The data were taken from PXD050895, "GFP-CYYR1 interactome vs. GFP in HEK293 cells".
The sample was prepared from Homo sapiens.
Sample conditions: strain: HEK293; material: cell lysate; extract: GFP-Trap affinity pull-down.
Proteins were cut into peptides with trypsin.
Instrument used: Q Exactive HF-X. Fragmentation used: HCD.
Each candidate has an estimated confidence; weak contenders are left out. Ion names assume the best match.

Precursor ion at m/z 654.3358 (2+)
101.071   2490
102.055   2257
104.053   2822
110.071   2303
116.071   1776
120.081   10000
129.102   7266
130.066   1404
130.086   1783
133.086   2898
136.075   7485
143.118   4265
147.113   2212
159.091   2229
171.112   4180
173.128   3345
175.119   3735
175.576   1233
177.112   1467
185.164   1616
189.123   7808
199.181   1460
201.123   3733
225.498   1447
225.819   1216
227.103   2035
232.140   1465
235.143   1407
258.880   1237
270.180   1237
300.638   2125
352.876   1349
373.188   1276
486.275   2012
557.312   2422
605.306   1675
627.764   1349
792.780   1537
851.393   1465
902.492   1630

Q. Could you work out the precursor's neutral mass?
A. Computed: 1306.657 Da. Method: (m/z − 1.00728) × 2.

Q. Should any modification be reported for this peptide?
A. None to report.

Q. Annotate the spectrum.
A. 189.123 = y2, 171.112 = b2, 270.180 = b3, 373.188 = b4, 486.275 = b5, 557.312 = b6, 143.118 = a2, 120.081 = imm(F)

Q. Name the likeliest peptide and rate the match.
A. AVVCLAFNDSVLG, secure

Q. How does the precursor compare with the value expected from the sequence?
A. The error is -1.6 ppm relative to the theoretical m/z of 654.3368.

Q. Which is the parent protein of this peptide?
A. Target of rapamycin complex subunit LST8 (MLST8, Q9BVC4), residues 314 to 326.